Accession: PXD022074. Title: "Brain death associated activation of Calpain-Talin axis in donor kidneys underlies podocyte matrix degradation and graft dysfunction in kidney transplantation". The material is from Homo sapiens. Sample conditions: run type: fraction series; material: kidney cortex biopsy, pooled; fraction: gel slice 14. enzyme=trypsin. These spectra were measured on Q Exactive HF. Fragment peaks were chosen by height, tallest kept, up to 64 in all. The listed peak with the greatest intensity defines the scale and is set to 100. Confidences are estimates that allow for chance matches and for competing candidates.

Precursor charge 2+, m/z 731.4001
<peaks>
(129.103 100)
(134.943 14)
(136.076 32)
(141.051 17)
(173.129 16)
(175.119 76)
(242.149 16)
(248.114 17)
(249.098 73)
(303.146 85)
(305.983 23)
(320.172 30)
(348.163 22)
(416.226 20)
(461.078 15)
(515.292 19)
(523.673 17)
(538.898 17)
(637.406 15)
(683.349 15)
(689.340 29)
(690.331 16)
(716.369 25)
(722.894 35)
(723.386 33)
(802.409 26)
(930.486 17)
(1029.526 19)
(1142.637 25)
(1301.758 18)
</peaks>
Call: YRIVQLGGSNAQR, 99%
Mods: none | Calculated monoisotopic mass: 1460.7848 Da | Error: +0.6 ppm | Explained intensity: 49% | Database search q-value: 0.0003
Interpreted peaks: Y immonium 136.076 | y(1) 175.119 | internal QL 242.149 | b(2)-NH3 303.146 | b(2) 320.172 | b(3)-NH3 416.226 | b(4)-NH3 515.292 | y(7) 689.340 | precursor-NH3^2 722.894 | y(8) 802.409 | y(9) 930.486 | y(10) 1029.526 | y(11) 1142.637